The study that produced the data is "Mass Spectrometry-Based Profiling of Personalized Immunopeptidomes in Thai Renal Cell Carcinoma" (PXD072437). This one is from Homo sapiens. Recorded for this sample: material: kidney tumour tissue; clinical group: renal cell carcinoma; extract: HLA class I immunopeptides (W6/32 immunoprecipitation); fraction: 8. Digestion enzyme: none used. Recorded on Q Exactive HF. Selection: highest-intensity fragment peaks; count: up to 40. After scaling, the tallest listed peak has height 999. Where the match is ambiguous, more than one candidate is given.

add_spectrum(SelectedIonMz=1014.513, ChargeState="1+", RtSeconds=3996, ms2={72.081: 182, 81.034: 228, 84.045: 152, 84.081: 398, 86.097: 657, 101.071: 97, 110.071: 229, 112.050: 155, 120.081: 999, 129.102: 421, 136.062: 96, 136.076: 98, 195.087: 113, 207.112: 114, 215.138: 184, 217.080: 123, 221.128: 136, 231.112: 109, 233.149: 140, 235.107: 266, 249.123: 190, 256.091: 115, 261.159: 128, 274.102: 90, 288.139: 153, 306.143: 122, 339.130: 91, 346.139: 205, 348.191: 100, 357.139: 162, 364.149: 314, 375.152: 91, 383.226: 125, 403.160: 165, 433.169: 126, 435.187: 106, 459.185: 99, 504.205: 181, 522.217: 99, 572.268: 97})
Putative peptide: FTDASFLTL (prob. 0.99)
Modified residues: none
Elemental formula: C48H71N9O15
Calculated monoisotopic mass: 1013.5070 Da
Explained intensity: 46%
Source protein: F-box only protein 38 (FBXO38, Q6PIJ6)
Location: 89-97
Protein's organism: Homo sapiens
Neutral mass: 1013.506 Da
Residues whose order the peaks leave open: F1-T2, F6-L7, T8-L9
Fragment matches: {"233.15": "y(2)", "249.12": "b(2)", "364.15": "b(3)", "435.19": "b(4)", "522.22": "b(5)", "215.14": "y(2)-H2O", "504.21": "b(5)-H2O", "221.13": "a(2)", "256.09": "int(DAS-H2O)", "274.10": "int(DAS)", "306.14": "int(ASF)", "348.19": "int(SFL)", "375.15": "int(TDAS)", "86.10": "imm L/I", "120.08": "imm F"}